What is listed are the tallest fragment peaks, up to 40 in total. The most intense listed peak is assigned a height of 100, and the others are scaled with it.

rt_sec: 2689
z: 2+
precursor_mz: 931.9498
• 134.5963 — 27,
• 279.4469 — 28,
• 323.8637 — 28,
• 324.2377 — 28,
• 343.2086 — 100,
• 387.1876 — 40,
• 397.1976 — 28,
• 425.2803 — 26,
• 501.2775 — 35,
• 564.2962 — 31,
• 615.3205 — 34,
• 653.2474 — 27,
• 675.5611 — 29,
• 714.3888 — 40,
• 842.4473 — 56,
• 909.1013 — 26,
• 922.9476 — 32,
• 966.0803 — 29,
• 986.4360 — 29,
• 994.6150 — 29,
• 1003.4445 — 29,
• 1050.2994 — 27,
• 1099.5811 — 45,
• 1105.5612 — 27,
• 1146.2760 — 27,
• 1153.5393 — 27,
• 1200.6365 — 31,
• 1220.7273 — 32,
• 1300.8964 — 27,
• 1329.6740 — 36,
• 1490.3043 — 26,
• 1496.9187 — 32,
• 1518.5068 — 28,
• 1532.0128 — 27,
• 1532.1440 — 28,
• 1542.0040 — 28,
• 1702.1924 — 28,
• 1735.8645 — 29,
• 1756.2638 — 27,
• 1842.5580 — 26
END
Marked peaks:
343.2086 y3
387.1876 b4
501.2775 y5
615.3205 y6
714.3888 y7
842.4473 y8
922.9476 prec-H2O^2
1003.4445 b10-H2O
1099.5811 y11
1200.6365 y12
1329.6740 y13
Best candidate: ISDAM[Oxidation]ETGTVQVNSAPAR (99%)
Modified residues: oxidation on M5
Cleavages seen: 9 of 17
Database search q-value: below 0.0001
From protein: NADP-dependent glyceraldehyde-3-phosphate dehydrogenase (CHLRE_12g556600v5, A0A2K3D5S6)
Protein's organism: Chlamydomonas reinhardtii
Order not shown by the fragments: I1-A4, G8-V10, S14-A15, P16-R18

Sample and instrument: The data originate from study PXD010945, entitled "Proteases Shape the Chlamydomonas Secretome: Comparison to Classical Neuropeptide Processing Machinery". This sample is of Chlamydomonas reinhardtii origin. The sample: material: soluble secretome of mating gametes; extract: SDS-PAGE gel slice, tryptic digest. Proteolysis was carried out with trypsin. Spectra were acquired on Orbitrap Fusion.